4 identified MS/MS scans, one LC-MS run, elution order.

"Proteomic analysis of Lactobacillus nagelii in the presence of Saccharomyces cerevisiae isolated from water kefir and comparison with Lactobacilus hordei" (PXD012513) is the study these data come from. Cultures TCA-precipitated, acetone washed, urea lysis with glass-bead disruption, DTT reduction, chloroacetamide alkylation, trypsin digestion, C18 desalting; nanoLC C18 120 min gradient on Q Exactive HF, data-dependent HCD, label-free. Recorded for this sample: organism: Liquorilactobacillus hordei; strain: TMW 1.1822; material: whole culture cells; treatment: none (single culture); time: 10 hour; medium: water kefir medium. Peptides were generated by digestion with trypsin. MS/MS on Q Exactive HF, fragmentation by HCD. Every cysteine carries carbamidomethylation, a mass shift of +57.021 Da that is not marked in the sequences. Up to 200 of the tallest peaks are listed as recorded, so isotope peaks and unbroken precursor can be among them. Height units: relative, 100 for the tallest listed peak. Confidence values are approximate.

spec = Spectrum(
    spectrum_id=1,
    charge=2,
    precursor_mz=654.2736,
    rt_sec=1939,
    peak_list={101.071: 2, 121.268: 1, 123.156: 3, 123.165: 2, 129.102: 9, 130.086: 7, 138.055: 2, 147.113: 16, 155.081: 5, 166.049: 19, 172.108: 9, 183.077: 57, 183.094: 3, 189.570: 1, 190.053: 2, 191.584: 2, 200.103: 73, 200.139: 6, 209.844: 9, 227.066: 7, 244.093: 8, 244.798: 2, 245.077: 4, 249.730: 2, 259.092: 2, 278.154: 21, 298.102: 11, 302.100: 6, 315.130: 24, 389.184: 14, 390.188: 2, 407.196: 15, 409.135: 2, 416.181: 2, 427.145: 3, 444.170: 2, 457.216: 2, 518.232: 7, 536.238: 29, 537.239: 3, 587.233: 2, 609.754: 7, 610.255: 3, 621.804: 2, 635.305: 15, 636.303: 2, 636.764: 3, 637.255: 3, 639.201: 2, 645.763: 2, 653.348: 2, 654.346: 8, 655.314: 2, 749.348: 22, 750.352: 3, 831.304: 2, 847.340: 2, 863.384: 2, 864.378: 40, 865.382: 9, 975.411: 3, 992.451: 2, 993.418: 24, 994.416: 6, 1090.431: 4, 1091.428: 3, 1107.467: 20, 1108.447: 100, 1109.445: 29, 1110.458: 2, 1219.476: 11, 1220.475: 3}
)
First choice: AQDEN[Deamidated]NVEEMK, 0.95
Labelled peaks:
ion	m/z
y(1)+	147.113
y(2)+	278.154
y(3)+	407.196
y(4)+	536.238
y(5)+	635.305
y(6)+	749.348
y(7)+	864.378
y(8)+	993.418
y(9)+	1108.447
b(2)+	200.103
b(3)+	315.130
b(4)+	444.170
y(1)-H2O+	129.102
y(1)-NH3+	130.086
y(3)-H2O+	389.184
y(4)-H2O+	518.232
y(8)-H2O+	975.411
y(9)-H2O+	1090.431
y(10)-NH3+	1219.476
y(10)-H2O++	609.754
b(2)-NH3+	183.077
b(3)-NH3+	298.102
b(4)-NH3+	427.145
a(2)+	172.108
a(4)+	416.181
p-NH3++	645.763
int. DE-H2O	227.066
int. QD	244.093
int. DE	245.077
int. EE	259.092
imm(Q)	101.071
y(3)-H2O+ M+1	390.188
y(4)+ M+1	537.239
y(10)-H2O++ M+1	610.255
y(5)+ M+1	636.303
y(6)+ M+1	750.352
y(7)+ M+1	865.382
y(8)+ M+1	994.416
y(9)-H2O+ M+1	1091.428
y(9)+ M+1	1109.445
y(10)-NH3+ M+1	1220.475

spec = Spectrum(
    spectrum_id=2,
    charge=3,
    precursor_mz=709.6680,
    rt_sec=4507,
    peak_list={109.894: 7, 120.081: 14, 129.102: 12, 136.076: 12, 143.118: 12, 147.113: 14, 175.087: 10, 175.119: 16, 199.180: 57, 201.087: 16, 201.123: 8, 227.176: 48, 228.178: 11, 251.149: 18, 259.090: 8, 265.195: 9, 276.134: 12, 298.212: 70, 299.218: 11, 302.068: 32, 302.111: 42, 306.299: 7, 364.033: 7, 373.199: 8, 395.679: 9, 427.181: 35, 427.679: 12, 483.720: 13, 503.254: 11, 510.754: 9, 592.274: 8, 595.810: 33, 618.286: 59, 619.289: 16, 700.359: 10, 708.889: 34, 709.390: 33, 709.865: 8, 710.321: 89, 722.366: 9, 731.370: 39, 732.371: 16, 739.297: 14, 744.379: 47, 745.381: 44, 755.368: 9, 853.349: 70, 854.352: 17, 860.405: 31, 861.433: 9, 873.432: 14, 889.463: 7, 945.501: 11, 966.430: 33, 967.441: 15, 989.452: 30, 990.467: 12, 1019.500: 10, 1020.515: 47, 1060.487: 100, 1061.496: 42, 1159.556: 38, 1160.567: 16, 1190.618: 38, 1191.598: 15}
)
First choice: HLPEDM[Oxidation]NLVAEEIDEQAR with an M+2 precursor, 0.99
Labelled peaks:
ion	m/z
y(1)+	175.119
y(4)+	503.254
y(5)+	618.286
y(6)+	731.370
y(7)+	860.405
y(8)+	989.452
y(9)+	1060.487
y(10)+	1159.556
b(2)+	251.149
b(5)+	592.274
b(6)+	739.297
b(7)+	853.349
b(7)++	427.181
b(8)+	966.430
b(8)++	483.720
int. AE	201.087
int. EE	259.090
b(7)++ M+1	427.679
y(5)+ M+1	619.289
y(6)+ M+1	732.371
b(7)+ M+1	854.352
b(8)+ M+1	967.441
y(9)+ M+1	1061.496
y(10)+ M+1	1160.567

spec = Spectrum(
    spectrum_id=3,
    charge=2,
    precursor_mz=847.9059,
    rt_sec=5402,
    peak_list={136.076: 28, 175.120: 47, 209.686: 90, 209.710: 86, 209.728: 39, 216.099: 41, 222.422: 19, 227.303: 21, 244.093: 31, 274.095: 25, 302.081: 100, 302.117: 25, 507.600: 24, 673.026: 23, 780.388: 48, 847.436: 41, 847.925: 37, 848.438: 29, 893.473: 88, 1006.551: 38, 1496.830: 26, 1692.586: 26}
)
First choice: NEDNNTLLTFDEIR with an M+1 precursor, 0.90
Labelled peaks:
ion	m/z
y(1)+	175.120
y(6)+	780.388
y(7)+	893.473
y(8)+	1006.551
b(2)+	244.093
a(2)+	216.099

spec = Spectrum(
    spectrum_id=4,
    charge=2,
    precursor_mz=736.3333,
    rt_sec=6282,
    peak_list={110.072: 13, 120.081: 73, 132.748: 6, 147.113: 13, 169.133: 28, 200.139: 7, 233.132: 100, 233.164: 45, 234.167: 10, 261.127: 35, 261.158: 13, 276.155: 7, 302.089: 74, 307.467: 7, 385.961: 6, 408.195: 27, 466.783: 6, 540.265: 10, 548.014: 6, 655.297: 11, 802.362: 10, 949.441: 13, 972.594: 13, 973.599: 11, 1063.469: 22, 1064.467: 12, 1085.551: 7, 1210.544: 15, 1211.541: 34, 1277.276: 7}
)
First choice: M[Oxidation]LFNFFDTYEK with an M+1 precursor, 0.99
Labelled peaks:
ion	m/z
y(1)+	147.113
y(2)+	276.155
y(4)+	540.265
y(5)+	655.297
y(6)+	802.362
y(8)+	1063.469
y(9)+	1210.544
b(2)+	261.127
b(3)+	408.195
a(2)+	233.132
int. LF-CO	233.164
int. LF	261.158
imm(F)	120.081
int. LF-CO M+1	234.167
y(8)+ M+1	1064.467
y(9)+ M+1	1211.541